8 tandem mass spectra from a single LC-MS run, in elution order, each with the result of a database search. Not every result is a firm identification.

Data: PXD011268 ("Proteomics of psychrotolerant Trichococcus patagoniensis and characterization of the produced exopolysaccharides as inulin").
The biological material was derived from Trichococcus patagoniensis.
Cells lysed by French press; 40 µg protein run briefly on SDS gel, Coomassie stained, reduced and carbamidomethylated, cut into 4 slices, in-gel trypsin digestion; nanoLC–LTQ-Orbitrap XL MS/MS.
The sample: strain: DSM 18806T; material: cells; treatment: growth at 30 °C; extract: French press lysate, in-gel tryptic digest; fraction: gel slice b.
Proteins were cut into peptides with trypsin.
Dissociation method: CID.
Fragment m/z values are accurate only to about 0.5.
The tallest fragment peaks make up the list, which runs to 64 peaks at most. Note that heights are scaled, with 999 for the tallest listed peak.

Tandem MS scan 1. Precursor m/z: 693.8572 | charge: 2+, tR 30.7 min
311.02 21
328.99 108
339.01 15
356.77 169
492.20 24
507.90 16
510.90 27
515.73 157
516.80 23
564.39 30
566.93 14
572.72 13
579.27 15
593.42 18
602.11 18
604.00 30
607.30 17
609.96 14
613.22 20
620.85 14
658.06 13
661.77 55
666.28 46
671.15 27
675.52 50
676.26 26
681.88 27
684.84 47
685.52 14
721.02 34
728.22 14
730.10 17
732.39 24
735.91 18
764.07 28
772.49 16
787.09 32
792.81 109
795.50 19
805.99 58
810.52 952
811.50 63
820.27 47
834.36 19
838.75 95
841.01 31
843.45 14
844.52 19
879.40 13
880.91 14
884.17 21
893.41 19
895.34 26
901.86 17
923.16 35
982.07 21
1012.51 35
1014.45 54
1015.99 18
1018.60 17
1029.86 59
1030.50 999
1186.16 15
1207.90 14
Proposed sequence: ISGVPIVNDMGER (0.99)
Species: Trichococcus patagoniensis
Marked peaks:
y4 492.20
y7 820.27
y9 1030.50
y9^2 515.73
b4 356.77
b7 666.28
b9 895.34
y9-H2O 1012.51
a4 328.99
parent-H2O^2 684.84

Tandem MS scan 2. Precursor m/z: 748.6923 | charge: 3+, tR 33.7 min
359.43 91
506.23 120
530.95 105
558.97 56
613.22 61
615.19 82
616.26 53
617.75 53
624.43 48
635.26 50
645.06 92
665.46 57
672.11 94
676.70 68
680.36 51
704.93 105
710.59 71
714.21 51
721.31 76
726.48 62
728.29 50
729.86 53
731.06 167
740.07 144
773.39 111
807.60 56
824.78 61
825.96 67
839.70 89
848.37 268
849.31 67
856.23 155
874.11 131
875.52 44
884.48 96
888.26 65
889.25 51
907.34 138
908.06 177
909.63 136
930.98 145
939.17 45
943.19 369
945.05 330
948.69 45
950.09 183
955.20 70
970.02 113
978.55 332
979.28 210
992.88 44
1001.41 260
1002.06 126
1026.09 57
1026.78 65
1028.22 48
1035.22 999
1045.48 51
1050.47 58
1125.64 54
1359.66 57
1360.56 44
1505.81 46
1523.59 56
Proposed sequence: EAYANPDLATNEAYQYAAIR (0.90)
Species: Trichococcus patagoniensis
Marked peaks:
y6 721.31
y7 884.48
y8 955.20
y15^2 848.37
b8 874.11
b9 945.05
b12^2 645.06
b14 1523.59
b16^2 908.06
b17^2 943.19
b18^2 978.55
b19^2 1035.22
y12-H2O^2 676.70
b5-H2O 530.95
b8-H2O 856.23
b10-H2O 1028.22
b18-H2O^2 970.02
b13-H2O^2 or b13-NH3^2 672.11
y15-NH3^2 or y15-H2O^2 839.70

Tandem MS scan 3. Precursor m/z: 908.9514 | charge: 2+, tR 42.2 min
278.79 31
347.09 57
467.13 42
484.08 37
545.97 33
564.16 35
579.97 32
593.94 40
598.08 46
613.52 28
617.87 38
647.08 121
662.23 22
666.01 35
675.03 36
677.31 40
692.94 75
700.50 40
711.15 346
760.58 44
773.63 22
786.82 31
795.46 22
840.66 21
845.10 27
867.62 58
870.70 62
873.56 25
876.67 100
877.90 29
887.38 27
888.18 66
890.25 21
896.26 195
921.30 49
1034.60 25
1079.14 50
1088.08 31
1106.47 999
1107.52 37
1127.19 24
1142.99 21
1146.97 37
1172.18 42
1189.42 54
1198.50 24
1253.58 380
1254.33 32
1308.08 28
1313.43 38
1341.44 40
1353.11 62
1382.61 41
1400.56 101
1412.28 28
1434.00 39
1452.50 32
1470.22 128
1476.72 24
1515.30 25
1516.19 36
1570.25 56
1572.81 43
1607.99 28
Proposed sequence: MLGDFM(+15.99)PIYDATVVTK (0.90)
Species: Trichococcus patagoniensis
Marked peaks:
y3 347.09
y8 896.26
y10 1106.47
y11 1253.58
y12 1400.56
y14^2 786.82
b5 564.16
b6 711.15
b8 921.30
y12-H2O 1382.61
b13-H2O 1452.50
y10 isotope 1107.52

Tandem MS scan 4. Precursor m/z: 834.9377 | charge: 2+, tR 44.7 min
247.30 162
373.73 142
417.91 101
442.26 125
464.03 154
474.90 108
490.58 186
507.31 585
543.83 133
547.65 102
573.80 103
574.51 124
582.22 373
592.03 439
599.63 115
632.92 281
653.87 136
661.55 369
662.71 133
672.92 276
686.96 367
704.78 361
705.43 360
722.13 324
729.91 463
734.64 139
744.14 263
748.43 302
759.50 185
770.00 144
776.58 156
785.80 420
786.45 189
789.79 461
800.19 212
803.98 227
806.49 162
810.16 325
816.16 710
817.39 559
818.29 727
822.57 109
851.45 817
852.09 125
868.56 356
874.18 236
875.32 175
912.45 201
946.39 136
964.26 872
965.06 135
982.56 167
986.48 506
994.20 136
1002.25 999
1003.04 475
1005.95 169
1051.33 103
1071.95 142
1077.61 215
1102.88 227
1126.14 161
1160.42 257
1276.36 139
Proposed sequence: LTYDVILGDATNFAR (0.90)
Species: Trichococcus patagoniensis
Marked peaks:
y4 507.31
y8 851.45
y9 964.26
y10 1077.61
b5 592.03
b6 705.43
b7 818.29
y9-H2O 946.39

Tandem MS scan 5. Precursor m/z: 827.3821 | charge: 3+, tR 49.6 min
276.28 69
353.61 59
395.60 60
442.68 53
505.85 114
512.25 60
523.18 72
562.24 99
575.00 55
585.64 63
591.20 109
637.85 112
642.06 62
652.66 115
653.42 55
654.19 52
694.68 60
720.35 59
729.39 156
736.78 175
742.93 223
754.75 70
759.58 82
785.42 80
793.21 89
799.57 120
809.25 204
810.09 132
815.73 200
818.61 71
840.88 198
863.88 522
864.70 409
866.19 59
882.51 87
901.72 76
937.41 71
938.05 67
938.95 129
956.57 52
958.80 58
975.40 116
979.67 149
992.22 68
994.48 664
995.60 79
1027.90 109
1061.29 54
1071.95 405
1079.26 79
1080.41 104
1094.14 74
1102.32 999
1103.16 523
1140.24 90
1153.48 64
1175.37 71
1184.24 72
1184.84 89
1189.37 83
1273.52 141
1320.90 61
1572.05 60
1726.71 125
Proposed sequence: MQQETFVESIEYIEETNAYR (0.90)
Species: Trichococcus patagoniensis
Marked peaks:
y4 523.18
y7 882.51
y13^2 809.25
b9 1080.41
b16^2 979.67
b18^2 1071.95
b19^2 1153.48
b8-H2O 975.40
b11-H2O^2 652.66
b17-H2O^2 or b17-NH3^2 1027.90

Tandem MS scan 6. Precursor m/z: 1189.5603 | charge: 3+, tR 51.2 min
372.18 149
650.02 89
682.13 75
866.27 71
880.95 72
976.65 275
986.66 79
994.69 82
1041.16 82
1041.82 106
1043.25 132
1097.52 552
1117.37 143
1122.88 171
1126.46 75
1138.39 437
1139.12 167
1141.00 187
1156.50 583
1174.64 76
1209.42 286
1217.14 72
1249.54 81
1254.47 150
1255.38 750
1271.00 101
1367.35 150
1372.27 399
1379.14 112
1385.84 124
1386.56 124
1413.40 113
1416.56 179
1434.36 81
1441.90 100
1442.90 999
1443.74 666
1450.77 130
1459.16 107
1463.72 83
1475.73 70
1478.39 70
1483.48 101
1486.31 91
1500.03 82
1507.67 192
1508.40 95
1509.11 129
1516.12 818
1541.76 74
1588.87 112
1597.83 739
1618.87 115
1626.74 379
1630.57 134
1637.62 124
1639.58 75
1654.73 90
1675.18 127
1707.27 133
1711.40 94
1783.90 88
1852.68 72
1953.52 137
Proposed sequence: AGVYC(+57.02)VSEGANM(+15.99)PSTLEAVEIYADNNIFYGPAK (0.90)
Species: Trichococcus patagoniensis
Marked peaks:
y4 372.18
y6 682.13
y10 1138.39
y11 1209.42
y21^2 1156.50
y27^2 1459.16
y28^2 1509.11
y29^2 1588.87
b6 650.02
b8 866.27
b12 1255.38
b19^2 976.65
b20^2 1041.82
b21^2 1097.52
b26^2 1386.56
b27^2 1442.90
b29^2 1597.83
b30^2 1626.74
b31^2 1675.18
b28-H2O^2 1507.67
y28-NH3^2 or y28-H2O^2 1500.03

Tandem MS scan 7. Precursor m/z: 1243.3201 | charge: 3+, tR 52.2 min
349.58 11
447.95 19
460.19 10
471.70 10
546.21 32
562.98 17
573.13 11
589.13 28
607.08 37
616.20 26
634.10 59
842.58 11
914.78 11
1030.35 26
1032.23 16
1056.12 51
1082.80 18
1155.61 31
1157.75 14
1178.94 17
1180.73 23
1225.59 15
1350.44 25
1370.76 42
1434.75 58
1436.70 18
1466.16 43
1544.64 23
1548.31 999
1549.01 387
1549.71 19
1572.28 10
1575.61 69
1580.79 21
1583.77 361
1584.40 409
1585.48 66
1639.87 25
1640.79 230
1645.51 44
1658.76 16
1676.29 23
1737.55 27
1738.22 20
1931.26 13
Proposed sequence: TYNAIAPEGLNLLNADQFVLNSGANPDGIILRSEK (0.60); else something unlisted (0.40)
Marked peaks:
y27^2 1434.75
y30^2 1583.77
y30^3 1056.12
y31^2 1639.87
b6 634.10
b13 1370.76
b30^2 1549.01
b5-NH3 546.21
b6-H2O 616.20

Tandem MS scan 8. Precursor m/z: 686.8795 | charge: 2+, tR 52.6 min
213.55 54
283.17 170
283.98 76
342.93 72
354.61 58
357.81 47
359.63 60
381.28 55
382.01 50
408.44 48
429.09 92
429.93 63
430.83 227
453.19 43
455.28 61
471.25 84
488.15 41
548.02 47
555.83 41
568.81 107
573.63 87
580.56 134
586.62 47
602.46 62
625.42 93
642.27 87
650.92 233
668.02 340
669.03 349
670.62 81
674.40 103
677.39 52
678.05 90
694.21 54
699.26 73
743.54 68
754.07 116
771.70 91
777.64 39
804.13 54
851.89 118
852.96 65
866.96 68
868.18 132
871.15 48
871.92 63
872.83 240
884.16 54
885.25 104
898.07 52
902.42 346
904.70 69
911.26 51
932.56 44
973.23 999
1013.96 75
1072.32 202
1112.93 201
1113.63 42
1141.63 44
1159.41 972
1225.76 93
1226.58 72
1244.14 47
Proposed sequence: NVSVADIWEVLK (0.99)
Species: Trichococcus patagoniensis
Marked peaks:
y4 488.15
y5 674.40
y7 902.42
y8 973.23
y9 1072.32
y10 1159.41
y10^2 580.56
b5 471.25
b7 699.26
b8 885.25
y7-H2O 884.16
b4-H2O 382.01
b5-H2O 453.19
b8-NH3 868.18